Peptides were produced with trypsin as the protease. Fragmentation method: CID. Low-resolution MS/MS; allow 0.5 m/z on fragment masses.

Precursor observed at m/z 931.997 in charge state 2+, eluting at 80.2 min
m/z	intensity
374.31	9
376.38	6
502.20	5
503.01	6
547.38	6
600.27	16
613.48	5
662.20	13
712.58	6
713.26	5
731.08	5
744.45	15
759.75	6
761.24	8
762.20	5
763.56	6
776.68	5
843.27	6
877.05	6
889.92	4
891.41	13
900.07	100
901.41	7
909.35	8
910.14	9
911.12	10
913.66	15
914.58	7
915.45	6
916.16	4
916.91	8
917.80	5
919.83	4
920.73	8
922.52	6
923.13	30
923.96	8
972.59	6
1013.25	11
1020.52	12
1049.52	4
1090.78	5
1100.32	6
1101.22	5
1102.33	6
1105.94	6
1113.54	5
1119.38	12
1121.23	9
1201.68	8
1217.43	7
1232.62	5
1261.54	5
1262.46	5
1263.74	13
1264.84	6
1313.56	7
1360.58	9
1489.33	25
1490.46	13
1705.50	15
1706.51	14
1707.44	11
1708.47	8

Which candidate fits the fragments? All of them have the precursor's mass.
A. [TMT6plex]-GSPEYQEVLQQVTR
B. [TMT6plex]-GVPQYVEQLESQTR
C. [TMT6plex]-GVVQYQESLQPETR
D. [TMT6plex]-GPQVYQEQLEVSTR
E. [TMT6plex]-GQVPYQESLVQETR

Candidate A.

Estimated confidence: 99%
Annotation:
- y6, 744.45
- y8, 972.59
- y10, 1263.74
- b2, 374.31
- b4, 600.27
- b6, 891.41
- b7, 1020.52
- b8, 1119.38
- b9, 1232.62
- b10, 1360.58
- p-H2O++, 923.13
- y10 13C, 1264.84